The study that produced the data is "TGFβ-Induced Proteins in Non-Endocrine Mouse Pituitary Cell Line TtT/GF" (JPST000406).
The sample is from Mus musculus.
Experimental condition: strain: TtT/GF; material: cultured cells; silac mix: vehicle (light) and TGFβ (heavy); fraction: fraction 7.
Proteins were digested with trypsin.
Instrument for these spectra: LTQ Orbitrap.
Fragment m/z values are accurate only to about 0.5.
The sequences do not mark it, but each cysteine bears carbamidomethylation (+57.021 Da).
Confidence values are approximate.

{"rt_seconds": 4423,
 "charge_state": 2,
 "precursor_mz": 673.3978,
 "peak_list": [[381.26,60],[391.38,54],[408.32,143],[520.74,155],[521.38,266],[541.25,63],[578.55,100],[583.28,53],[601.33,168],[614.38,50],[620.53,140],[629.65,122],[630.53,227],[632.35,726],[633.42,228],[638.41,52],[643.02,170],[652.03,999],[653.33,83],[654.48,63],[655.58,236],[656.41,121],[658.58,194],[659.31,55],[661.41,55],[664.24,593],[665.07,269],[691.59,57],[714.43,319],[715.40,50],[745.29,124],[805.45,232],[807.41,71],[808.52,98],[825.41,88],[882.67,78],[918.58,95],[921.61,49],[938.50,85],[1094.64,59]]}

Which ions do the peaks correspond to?
y3+ at 408.32 | y4+ at 521.38 | y5+ at 620.53 | y6+ at 691.59 | y7+ at 805.45 | y8+ at 918.58 | b5+ at 541.25 | b8+ at 825.41 | b9+ at 938.50 | y3-NH3+ at 391.38 | b6-NH3+ at 638.41 | b8-H2O+ at 807.41 | b8-NH3+ at 808.52 | b9-NH3+ at 921.61 | parent-H2O++ at 664.24

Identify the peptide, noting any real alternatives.
EANLLNAVIVQR(+6)
Probability correct: 99%